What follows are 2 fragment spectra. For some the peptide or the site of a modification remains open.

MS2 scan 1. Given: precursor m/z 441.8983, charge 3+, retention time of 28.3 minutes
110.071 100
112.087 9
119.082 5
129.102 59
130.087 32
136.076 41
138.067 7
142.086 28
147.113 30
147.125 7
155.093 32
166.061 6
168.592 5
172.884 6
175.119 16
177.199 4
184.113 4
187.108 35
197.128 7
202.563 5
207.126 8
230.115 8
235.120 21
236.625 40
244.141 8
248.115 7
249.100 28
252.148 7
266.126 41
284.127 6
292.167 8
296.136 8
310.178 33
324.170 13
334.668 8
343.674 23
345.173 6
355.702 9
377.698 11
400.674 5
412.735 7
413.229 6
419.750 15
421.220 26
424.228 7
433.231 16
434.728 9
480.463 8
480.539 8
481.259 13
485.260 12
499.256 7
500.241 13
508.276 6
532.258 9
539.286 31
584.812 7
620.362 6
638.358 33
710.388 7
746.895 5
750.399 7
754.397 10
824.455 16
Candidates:
1. HQPHK(cm)VTQYK	75%
2. anything else	25%
Interpreted peaks:
110.071 → imm(H)
129.102 → y1-H2O
266.126 → b2
136.076 → imm(Y)
638.358 → y5
310.178 → y2
130.087 → y1-NH3
539.286 → y4
147.113 → y1
249.100 → b2-NH3
421.220 → int. PHK(cm)
343.674 → b5++
235.120 → int. PH
824.455 → y6
481.259 → y7++
500.241 → b4
324.170 → int. HK(cm)
434.728 → b7-H2O++
334.668 → b5-H2O++
230.115 → int. TQ
207.126 → int. PH-CO
292.167 → y2-H2O
584.812 → y9-H2O++
248.115 → b2-H2O
499.256 → b8-NH3++
412.735 → y6++
345.173 → b3-H2O

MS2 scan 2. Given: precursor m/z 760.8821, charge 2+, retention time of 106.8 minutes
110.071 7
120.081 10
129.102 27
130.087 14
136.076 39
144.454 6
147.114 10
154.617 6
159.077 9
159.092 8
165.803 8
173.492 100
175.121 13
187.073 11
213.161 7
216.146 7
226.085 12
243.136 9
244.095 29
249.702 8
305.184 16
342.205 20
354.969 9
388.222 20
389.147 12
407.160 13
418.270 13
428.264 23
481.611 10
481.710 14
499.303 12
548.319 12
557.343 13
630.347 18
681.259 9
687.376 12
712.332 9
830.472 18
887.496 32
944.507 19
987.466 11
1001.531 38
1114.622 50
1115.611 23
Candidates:
1. DAGYGGISLAVEGPSK	45%
2. N(deam)AGYGGLGLSIEGPSK	45%
Interpreted peaks (first sequence):
1114.622 → y12
136.076 → imm(Y)
887.496 → y9
244.095 → b3
129.102 → y1-H2O
388.222 → y4
630.347 → y13-H2O++
130.087 → y1-NH3
407.160 → b4
226.085 → b3-H2O
687.376 → y7
389.147 → b4-H2O
187.073 → b2
147.114 → y1
159.077 → a2
Probable co-eluting peptide: ENYLGNSLMAPVGR, 2+, precursor 760.88. Ions: y1 175.121, y4 428.264, y5 499.303, y9 944.507, y10 1001.531

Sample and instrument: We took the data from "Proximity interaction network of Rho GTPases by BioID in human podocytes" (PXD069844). Organism of origin: Homo sapiens. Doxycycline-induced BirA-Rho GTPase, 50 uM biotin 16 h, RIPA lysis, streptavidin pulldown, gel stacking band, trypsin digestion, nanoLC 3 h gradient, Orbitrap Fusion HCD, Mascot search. Recorded for this sample: material: immortalized podocytes, streptavidin pulldown; treatment: BioID bait Rac1; genotype: wild type. Enzymatic digestion was performed using trypsin. Instrument of acquisition: Orbitrap Fusion.